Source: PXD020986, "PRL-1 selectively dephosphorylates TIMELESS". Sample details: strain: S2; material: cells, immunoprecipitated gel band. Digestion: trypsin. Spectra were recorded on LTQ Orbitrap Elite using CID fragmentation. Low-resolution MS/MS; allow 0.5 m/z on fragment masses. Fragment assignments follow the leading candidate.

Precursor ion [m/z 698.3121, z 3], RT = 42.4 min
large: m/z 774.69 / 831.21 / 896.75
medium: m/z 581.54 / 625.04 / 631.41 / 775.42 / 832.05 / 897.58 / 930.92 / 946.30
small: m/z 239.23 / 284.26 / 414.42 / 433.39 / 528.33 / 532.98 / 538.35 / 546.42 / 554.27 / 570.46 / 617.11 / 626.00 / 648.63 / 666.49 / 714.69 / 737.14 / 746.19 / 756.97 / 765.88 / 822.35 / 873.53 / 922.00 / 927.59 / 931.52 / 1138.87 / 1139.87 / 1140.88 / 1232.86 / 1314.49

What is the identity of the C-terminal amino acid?
Lysine, i.e. K.

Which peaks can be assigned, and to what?
y8++ 532.98 | y9++ +P 581.54 | y10++ +S 625.04 | y12++ +EI 746.19 | y13++ +G 774.69 | y14++ +L 831.21 | y15++ +M 896.75 | y16++ +V 946.30 | y16+++ 631.41 | b4 433.39 | b5 +L 546.42 | b3-H2O 284.26 | b5-H2O 528.33

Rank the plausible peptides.
DSVMLGEISPHHDYYDSK (99%)

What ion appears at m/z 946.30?
Assignment for m/z 946.30: y16++, i.e. the last 16 residues (VMLGEISPHHDYYDSK), charge 2+.

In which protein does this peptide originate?
Period circadian protein (per, P07663), residues 588 to 605.

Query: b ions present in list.
b4 and b5.

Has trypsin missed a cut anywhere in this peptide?
There are none.